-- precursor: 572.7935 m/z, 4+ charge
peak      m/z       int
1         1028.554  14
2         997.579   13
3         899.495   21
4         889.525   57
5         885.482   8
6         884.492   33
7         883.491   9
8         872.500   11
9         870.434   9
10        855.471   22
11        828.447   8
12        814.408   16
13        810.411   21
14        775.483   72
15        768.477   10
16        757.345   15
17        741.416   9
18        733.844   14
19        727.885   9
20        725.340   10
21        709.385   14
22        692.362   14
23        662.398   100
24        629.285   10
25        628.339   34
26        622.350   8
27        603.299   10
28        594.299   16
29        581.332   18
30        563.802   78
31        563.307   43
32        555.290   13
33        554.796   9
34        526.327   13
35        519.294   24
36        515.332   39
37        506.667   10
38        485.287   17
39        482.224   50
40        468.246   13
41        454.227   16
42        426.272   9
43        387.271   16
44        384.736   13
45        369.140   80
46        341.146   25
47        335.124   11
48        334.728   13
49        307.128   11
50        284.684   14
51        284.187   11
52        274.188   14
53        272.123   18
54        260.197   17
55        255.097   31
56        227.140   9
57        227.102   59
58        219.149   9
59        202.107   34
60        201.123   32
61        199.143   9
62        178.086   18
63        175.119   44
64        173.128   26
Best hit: none found

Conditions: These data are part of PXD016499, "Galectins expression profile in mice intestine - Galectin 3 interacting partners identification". The sample under study is from Mus musculus. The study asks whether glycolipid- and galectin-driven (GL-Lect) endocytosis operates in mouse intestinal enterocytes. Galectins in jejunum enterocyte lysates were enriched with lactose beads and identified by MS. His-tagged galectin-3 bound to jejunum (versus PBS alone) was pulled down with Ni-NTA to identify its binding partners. Sample conditions: strain: C57BL/6; material: jejunum enterocytes. Enzyme: trypsin. Fragmentation: HCD.